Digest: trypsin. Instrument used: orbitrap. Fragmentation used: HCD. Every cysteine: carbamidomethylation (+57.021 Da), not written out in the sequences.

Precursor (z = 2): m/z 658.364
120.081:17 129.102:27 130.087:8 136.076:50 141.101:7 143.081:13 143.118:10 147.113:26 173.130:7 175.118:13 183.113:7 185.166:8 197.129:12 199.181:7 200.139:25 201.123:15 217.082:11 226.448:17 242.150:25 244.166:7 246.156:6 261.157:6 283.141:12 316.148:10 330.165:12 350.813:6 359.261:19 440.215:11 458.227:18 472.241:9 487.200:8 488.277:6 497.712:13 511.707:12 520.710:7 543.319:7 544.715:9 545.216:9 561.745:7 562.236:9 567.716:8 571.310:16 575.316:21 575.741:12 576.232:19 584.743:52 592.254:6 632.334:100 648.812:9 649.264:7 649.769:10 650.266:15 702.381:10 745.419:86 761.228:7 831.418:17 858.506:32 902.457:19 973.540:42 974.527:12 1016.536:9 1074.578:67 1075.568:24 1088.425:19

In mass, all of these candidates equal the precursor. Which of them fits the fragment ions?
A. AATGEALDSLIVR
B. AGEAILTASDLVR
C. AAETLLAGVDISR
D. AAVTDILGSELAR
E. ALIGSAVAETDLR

D, which is AAVTDILGSELAR. Matched b and y ions stand at 2 for A, 1 for B, 2 for C, 13 for D and 1 for E.

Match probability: 0.99
Annotated peaks: 632.334 -> y6, 745.419 -> y7, 1074.578 -> y10, 973.540 -> y9, 858.506 -> y8, 242.150 -> b3, 575.316 -> y5, 458.227 -> b5, 571.310 -> b6, 201.123 -> int(VT), 143.081 -> b2, 175.118 -> y1, 330.165 -> int(TDI), 440.215 -> b5-H2O, 217.082 -> int(TD), 316.148 -> int(VTD), 173.130 -> int(VT-CO), 183.113 -> int(VT-H2O), 246.156 -> y2, 488.277 -> y4